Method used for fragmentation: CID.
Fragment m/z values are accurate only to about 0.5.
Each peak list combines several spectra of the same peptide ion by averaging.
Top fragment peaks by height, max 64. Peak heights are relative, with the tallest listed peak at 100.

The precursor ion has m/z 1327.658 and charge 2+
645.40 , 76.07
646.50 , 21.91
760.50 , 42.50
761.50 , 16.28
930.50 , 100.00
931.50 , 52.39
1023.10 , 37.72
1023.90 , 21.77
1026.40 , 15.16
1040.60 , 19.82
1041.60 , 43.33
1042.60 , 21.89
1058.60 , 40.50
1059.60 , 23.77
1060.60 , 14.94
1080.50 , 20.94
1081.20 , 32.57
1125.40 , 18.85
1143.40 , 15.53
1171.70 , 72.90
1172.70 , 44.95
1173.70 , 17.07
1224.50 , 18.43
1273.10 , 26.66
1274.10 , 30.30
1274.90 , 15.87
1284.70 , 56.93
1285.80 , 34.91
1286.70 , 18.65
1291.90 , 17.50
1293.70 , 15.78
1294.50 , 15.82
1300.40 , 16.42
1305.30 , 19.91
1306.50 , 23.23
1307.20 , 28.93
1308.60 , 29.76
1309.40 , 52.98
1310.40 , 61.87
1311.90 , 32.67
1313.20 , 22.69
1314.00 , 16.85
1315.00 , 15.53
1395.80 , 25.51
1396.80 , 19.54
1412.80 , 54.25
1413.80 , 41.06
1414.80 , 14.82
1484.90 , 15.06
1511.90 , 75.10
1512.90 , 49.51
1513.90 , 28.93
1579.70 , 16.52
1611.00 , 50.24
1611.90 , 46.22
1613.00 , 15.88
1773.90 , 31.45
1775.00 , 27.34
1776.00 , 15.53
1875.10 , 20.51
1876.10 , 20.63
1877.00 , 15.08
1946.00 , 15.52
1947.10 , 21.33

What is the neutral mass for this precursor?
First m/z − 1.00728, then × 2: 2653.301 Da.

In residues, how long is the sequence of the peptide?
It contains 23 residues.

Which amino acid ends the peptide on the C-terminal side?
Residue: arginine (R).

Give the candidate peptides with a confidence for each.
YSEDDVATYVVQLLQGLDYLHGR [very strong]

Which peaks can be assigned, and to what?
645.40  y5
646.50  y5 M+1
760.50  y6
761.50  y6 M+1
930.50  y8
931.50  y8 M+1
1023.10  y18(2+)
1026.40  b9-H2O
1040.60  y9-H2O
1041.60  y9-NH3
1042.60  y9-NH3 M+1
1058.60  y9
1059.60  y9 M+1
1143.40  b10
1171.70  y10
1172.70  y10 M+1
1224.50  b11-H2O
1284.70  y11
1285.80  y11 M+1
1395.80  y12-NH3
1396.80  y12-NH3 M+1
1412.80  y12
1413.80  y12 M+1
1511.90  y13
1512.90  y13 M+1
1611.00  y14
1611.90  y14 M+1
1773.90  y15
1775.00  y15 M+1
1875.10  y16
1876.10  y16 M+1
1946.00  y17
1947.10  y17 M+1